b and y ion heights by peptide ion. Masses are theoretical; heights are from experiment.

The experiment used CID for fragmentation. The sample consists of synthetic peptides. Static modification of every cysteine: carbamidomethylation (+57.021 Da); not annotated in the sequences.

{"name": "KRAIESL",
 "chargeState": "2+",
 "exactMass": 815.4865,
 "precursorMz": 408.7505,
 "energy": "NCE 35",
 "peak_mz": [132.102,219.134,235.166,285.203,299.687,343.203,348.177,356.240,469.325,532.298,598.367,685.399,688.399],
 "i": [20.8,67.5,2.6,11.7,11.7,55.9,7.8,5.2,27.3,9.1,100.0,22.1,11.7],
 "ion": ["y1","y2","b4^2+","b2","b5^2+","b6^2+","y3","b3","b4","y5","b5","b6","y6"]}

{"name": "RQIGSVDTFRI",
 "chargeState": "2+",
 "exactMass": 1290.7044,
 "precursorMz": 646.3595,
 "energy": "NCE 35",
 "peak_mz": [285.167,455.272,536.319,542.305,580.812,756.400,857.448,894.468,1004.516,1007.552,1135.611],
 "i": [2.5,2.5,100.0,2.5,45.0,97.5,10.0,5.0,7.5,5.0,10.0],
 "ion": ["b2","b4","y4","b5","b10^2+","b7","b8","y8","b9","y9","y10"]}

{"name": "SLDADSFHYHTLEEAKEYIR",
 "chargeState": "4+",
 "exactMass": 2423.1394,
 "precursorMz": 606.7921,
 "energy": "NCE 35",
 "peak_mz": [201.123,641.651,736.315,742.015,779.710,823.360],
 "i": [2.0,4.0,4.0,100.0,1.0,1.0],
 "ion": ["b2","y15^3+","b7","y18^3+","y19^3+","b14^2+"]}

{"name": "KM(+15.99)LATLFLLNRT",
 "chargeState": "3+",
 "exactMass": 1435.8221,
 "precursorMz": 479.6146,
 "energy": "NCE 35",
 "peak_mz": [252.150,276.167,308.692,337.699,382.227,389.222,390.210,411.233,438.769,460.259,467.775,489.293,503.294,524.317,524.811,561.307,581.339,616.378,659.389,674.391,763.446,821.459,934.543],
 "i": [6.0,4.0,22.0,3.0,25.0,2.0,69.0,39.0,2.0,3.0,98.0,1.0,100.0,51.0,43.0,4.0,6.0,26.0,56.0,27.0,4.0,34.0,12.0],
 "ion": ["y4^2+","y2","y5^2+","b6^2+","y6^2+","b3","y3","b7^2+","y7^2+","b4","b8^2+","y8^2+","y4","b9^2+","y9^2+","b5","b10^2+","y5","b11^2+","b6","y6","b7","b8"]}

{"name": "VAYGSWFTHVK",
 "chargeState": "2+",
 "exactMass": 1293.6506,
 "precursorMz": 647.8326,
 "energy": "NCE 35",
 "peak_mz": [246.181,334.176,383.240,391.198,452.737,478.230,481.248,484.288,562.780,598.298,631.356,664.309,811.377,817.436,904.468,912.425,961.489,1049.484,1124.552,1148.552,1195.589],
 "i": [3.0,2.0,4.0,2.0,3.0,2.0,4.0,12.0,100.0,24.0,25.0,2.0,2.0,23.0,15.0,1.0,32.0,6.0,22.0,13.0,1.0],
 "ion": ["y2","b3","y3","b4","y7^2+","b5","y8^2+","y4","y9^2+","y10^2+","y5","b6","b7","y6","y7","b8","y8","b9","y9","b10","y10"]}

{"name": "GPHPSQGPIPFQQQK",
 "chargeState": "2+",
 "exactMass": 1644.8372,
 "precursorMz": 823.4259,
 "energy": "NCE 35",
 "peak_mz": [275.171,292.140,331.156,403.230,436.225,444.751,476.225,484.751,493.277,521.788,531.289,558.285,585.817,604.284,622.315,629.333,661.305,678.357,686.344,746.389,750.373,758.358,775.410,871.442,888.494,968.495,985.547,1042.568,1115.563,1170.627,1243.622,1257.659,1354.711,1371.680,1499.739],
 "i": [3.0,8.0,1.0,5.0,2.0,2.0,2.0,2.0,3.0,1.0,3.0,3.0,3.0,12.0,5.0,6.0,6.0,20.0,1.0,100.0,21.0,18.0,59.0,45.0,2.0,1.0,4.0,11.0,11.0,6.0,6.0,17.0,36.0,4.0,8.0],
 "ion": ["y2","b3","b7^2+","y3","b9^2+","y7^2+","b5","b10^2+","y8^2+","y9^2+","y4","b11^2+","y10^2+","b6","b12^2+","y11^2+","b7","y5","b13^2+","y13^2+","b14^2+","b8","y6","b9","y7","b10","y8","y9","b11","y10","b12","y11","y12","b13","b14"]}

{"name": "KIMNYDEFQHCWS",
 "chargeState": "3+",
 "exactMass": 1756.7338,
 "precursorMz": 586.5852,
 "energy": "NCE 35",
 "peak_mz": [292.129,432.677,447.705,452.160,497.198,521.239,554.711,653.798,693.264,717.277,733.813,765.360,815.327,826.853,864.346,894.403],
 "i": [1.0,2.0,2.0,1.0,1.0,7.0,1.0,2.0,1.0,3.0,14.0,2.0,2.0,100.0,2.0,4.0],
 "ion": ["y2","y6^2+","b7^2+","y3","y7^2+","b8^2+","y8^2+","b10^2+","y10^2+","y5","b11^2+","b6","y12^2+","b12^2+","y6","b7"]}

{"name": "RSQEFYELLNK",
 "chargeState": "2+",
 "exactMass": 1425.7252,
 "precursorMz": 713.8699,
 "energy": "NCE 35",
 "peak_mz": [244.140,261.156,372.199,374.240,390.219,406.190,470.712,487.324,501.242,527.254,528.274,583.796,616.366,640.817,648.310,779.430,811.373,926.498,940.416,1053.500,1055.541,1166.584,1183.599,1270.631,1280.627],
 "i": [9.0,24.0,1.0,11.0,1.0,4.0,5.0,30.0,16.0,8.0,2.0,2.0,7.0,2.0,14.0,5.0,22.0,12.0,88.0,68.0,2.0,100.0,2.0,2.0,31.0],
 "ion": ["b2","y2","b3","y3","y6^2+","b6^2+","b7^2+","y4","b4","b8^2+","y8^2+","b9^2+","y5","b10^2+","b5","y6","b6","y7","b7","b8","y8","b9","y9","y10","b10"]}

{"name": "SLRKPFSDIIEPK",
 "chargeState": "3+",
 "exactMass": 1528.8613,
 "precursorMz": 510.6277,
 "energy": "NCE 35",
 "peak_mz": [147.113,179.116,201.123,243.650,244.166,291.690,357.224,365.224,373.208,408.740,466.253,474.755,485.319,486.292,523.282,579.338,582.372,587.329,599.376,643.859,665.380,692.385,714.403,729.441,801.435,816.473,931.500,948.504,1044.584,1173.651],
 "i": [2.0,6.0,3.0,2.0,48.0,22.0,6.0,6.0,2.0,4.0,31.0,2.0,7.0,11.0,15.0,14.0,2.0,17.0,12.0,100.0,4.0,7.0,6.0,3.0,9.0,2.0,3.0,1.0,2.0,2.0],
 "ion": ["y1","b3^2+","b2","y4^2+","y2","b5^2+","b3","b6^2+","y3","b7^2+","b8^2+","y8^2+","b4","y4","y9^2+","b10^2+","b5","y10^2+","y5","b11^2+","y11^2+","b12^2+","y6","b6","y7","b7","b8","y8","b9","y10"]}

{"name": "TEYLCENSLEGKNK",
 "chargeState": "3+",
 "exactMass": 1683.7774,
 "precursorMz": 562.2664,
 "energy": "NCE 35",
 "peak_mz": [231.098,394.161,509.762,589.777,646.319,727.851,792.372],
 "i": [9.0,2.0,1.0,5.0,8.0,100.0,3.0],
 "ion": ["b2","b3","y9^2+","y10^2+","y11^2+","y12^2+","y13^2+"]}

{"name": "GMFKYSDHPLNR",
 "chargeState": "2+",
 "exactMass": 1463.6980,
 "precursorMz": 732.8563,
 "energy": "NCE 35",
 "peak_mz": [289.162,336.138,402.246,464.233,499.299,501.244,532.237,565.291,627.296,636.358,638.825,645.800,704.346,714.328,751.385,829.355,838.417,966.414,1001.480,1129.575,1176.551,1290.594],
 "i": [2.0,3.0,2.0,4.0,37.0,5.0,2.0,10.0,14.0,100.0,22.0,2.0,8.0,25.0,6.0,54.0,29.0,25.0,45.0,4.0,2.0,4.0],
 "ion": ["y2","b3","y3","b4","y4","y8^2+","b9^2+","y9^2+","b5","y5","y10^2+","b11^2+","y11^2+","b6","y6","b7","y7","b8","y8","y9","b10","b11"]}

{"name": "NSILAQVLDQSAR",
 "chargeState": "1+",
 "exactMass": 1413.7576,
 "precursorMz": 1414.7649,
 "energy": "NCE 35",
 "peak_mz": [428.250,461.247,499.287,576.274,627.346,689.358,726.414,788.426,839.499,916.485,954.525,987.522,1082.584,1100.606,1169.616,1213.690,1240.653,1300.722],
 "i": [1.0,100.0,1.0,9.0,3.0,3.0,9.0,6.0,5.0,4.0,4.0,11.0,4.0,10.0,3.0,11.0,2.0,10.0],
 "ion": ["b4","y4","b5","y5","b6","y6","b7","y7","b8","y8","b9","y9","b10","y10","b11","y11","b12","y12"]}

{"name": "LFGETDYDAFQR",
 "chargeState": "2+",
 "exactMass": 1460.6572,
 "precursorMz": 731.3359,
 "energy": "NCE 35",
 "peak_mz": [261.160,303.178,318.181,447.224,450.246,508.228,521.283,548.271,601.260,636.310,663.298,674.794,799.373,826.362,914.400,941.389,1012.426,1015.448,1144.491,1159.494,1201.512,1287.553,1348.580],
 "i": [23.0,10.0,8.0,20.0,28.0,3.0,34.0,10.0,11.0,44.0,20.0,33.0,46.0,12.0,50.0,17.0,10.0,99.0,9.0,8.0,100.0,6.0,1.0],
 "ion": ["b2","y2","b3","b4","y3","y8^2+","y4","b5","y10^2+","y5","b6","y11^2+","y6","b7","y7","b8","b9","y8","y9","b10","y10","b11","y11"]}

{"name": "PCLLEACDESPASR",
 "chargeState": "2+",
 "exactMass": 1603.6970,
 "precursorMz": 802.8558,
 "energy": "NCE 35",
 "peak_mz": [258.091,262.151,333.188,371.175,381.175,430.241,461.190,484.259,517.273,561.230,613.301,617.772,646.315,674.314,684.339,754.329,761.342,844.369,921.373,959.396,992.410,1088.439,1121.453,1175.471,1234.537,1343.561,1347.621,1430.593,1507.652],
 "i": [21.0,3.0,2.0,39.0,1.0,38.0,3.0,22.0,37.0,3.0,27.0,3.0,35.0,7.0,22.0,7.0,27.0,8.0,63.0,33.0,100.0,18.0,84.0,18.0,46.0,4.0,28.0,3.0,3.0],
 "ion": ["b2","y2","y3","b3","y7^2+","y4","y8^2+","b4","y5","y10^2+","b5","y11^2+","y6","y12^2+","b6","y13^2+","y7","b7","y8","b8","y9","b9","y10","b10","y11","b12","y12","b13","y13"]}